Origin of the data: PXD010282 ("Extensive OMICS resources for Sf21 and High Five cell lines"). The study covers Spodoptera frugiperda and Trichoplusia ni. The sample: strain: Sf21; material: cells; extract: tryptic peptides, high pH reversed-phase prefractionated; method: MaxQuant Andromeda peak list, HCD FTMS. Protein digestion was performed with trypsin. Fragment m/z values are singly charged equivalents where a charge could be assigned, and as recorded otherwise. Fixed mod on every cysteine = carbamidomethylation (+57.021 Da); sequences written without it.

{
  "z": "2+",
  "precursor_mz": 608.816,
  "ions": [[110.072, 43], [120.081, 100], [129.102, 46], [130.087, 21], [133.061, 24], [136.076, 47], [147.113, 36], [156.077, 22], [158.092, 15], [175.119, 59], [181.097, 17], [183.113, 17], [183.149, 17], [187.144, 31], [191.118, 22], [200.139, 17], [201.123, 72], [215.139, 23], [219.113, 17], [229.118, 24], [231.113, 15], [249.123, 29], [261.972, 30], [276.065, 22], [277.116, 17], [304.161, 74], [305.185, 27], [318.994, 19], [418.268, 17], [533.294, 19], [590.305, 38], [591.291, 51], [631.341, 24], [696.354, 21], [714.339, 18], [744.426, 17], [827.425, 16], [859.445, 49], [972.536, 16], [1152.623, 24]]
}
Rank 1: M[+15.9949]PIDLVIDER (99%)
PTMs: oxidation on M1; Theoretical neutral mass: 1215.6169 Da; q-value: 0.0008
Assignments:
y1-NH3: 158.092
y1: 175.119
b2-CH4SO: 181.097
y2: 304.161
y5: 631.341
y6: 744.426
y7: 859.445
y8: 972.536